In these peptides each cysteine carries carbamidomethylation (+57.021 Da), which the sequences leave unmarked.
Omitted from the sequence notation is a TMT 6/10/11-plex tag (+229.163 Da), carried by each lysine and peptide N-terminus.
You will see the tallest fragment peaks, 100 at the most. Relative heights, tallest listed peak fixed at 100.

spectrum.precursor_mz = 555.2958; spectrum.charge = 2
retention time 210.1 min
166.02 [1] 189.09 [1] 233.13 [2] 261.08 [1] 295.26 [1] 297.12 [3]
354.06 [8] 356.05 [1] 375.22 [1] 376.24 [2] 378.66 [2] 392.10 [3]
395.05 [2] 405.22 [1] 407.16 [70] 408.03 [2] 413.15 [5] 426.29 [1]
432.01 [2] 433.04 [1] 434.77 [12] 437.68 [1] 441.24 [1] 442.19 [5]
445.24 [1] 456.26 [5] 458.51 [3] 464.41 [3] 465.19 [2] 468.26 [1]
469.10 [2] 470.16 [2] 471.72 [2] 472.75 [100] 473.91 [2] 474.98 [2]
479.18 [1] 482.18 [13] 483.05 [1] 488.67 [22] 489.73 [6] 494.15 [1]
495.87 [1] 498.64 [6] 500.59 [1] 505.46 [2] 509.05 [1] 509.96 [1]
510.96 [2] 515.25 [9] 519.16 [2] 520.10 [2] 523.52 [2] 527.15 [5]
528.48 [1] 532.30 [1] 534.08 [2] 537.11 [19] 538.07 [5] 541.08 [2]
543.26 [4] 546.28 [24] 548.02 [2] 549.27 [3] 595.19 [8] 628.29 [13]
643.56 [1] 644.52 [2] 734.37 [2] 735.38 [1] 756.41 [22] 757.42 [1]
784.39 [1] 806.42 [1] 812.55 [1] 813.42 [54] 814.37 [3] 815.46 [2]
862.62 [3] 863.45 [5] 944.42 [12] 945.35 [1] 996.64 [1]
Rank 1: DAVLQGMF (confidence 99%)
Modified residues: only the fixed ones
Elemental formula: C47[13C]4H81N10[15N]O14S
Backbone bonds with an ion: 5 of 7
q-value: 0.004
Specificity: one end was not made by the enzyme
Order not shown by the fragments: D1-V3
Explained peaks: y2 at 297.12; y3 at 354.06; y4 at 482.18; y5 at 595.19; b3 at 515.25; b4 at 628.29; b5 at 756.41; b6 at 813.42; b7 at 944.42; precursor-H2O(2+) at 546.28; y4 iso1 at 483.05; b5 iso1 at 757.42; b6 iso1 at 814.37; b7 iso1 at 945.35

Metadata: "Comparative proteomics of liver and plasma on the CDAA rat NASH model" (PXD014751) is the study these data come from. The biological material was derived from Rattus norvegicus. Sample conditions: strain: Han Wistar (RjHan:WI); time: 12 weeks on diet; diet: CDAA and CSAA animals mixed in one TMT plex. Enzyme: trypsin. Mass spectrometer Orbitrap Fusion Lumos, fragmentation CID. Fragment tolerance: 0.5 m/z.